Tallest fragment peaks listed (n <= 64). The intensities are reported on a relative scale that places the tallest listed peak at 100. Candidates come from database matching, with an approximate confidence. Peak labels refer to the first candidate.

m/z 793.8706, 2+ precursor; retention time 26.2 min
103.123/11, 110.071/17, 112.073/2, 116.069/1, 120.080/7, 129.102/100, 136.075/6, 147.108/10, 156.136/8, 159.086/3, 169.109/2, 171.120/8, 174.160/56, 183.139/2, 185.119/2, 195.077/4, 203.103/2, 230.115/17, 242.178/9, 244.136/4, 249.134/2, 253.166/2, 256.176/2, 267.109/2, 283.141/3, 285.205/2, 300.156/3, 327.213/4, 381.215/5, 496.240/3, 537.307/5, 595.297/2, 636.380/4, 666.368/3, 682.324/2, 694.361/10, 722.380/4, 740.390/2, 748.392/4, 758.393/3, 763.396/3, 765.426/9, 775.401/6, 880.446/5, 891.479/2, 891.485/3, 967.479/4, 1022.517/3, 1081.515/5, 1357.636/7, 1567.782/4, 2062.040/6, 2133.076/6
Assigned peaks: y3 381.215, y5 537.307, y6 636.380, y7 765.426, y8 880.446, y9 967.479, y10 1081.515, y12 1357.636, b2 230.115, y1-H2O 129.102, y7-NH3 748.392, immonium F 120.080
Peptide: TQFENSN[Deamidated]EVGVFSK (high, 98%)
Monoisotopic mass: 1585.7260 Da; Precursor error: +0.4 ppm; Intensity explained: 43%; Backbone bonds with an ion: 8 of 13; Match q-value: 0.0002; Measured neutral mass: 1585.727 Da

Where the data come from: Protein digestion was performed with trypsin.